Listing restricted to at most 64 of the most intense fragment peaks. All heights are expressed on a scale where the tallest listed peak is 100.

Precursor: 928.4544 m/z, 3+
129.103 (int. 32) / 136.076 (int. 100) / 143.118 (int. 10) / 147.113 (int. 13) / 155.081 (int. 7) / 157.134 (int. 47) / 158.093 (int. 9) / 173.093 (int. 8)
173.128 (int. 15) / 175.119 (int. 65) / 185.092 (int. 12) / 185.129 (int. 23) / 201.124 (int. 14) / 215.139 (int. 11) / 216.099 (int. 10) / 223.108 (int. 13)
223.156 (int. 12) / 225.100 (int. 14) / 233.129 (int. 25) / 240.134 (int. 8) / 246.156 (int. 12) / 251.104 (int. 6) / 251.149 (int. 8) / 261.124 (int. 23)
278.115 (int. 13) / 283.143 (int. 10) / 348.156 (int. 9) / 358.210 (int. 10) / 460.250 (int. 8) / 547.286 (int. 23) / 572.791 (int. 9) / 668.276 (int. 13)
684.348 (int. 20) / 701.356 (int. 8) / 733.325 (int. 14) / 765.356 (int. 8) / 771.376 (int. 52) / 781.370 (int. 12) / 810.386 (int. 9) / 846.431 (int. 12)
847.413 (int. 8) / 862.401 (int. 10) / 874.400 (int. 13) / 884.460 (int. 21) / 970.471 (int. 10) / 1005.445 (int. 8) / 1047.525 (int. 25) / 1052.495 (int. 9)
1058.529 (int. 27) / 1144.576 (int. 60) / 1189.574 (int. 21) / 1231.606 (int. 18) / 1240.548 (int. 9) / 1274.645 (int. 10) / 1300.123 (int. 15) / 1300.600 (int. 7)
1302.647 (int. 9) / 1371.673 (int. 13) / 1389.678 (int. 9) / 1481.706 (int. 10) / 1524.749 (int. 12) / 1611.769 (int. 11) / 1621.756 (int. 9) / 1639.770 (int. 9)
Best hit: AIYNIDRPDMISYSPYISHSVADR - 0.99
Elemental formula: C123H187N33O39S | Share of listed intensity explained: 69% | Cleavages seen: 14 of 23 | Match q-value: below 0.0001 | Organism: Felis catus | Observed mass: 2782.341 Da | Order taken from the database: A1-I2, Y3-D9, V21-D23
Peak identities: Y immonium 136.076, a2 157.134, y1-NH3 158.093, int. IS-CO 173.128, y1 175.119, int. SP 185.092, b2 185.129, int. IS 201.124, int. SY-CO 223.108, int. SH 225.100, int. PY-CO 233.129, int. SY 251.104, int. PY 261.124, int. YN 278.115, int. YSP 348.156, y4 460.250, y5 547.286, y10 2+ 572.791, y6 684.348, y7 771.376, y8 884.460, y9 1047.525, b9 1058.529, y10 1144.576, b10 1189.574, y11 1231.606, y22 2+ 1300.123, b11 1302.647, b12-H2O 1371.673, b12 1389.678, y13 1481.706, b14-H2O 1621.756, b14 1639.770

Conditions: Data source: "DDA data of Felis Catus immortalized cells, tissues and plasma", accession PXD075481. Organism: Felis catus. Experimental condition: material: brain tissue; health: healthy. Enzymatic digestion was performed using trypsin. Setup: Q Exactive HF, HCD.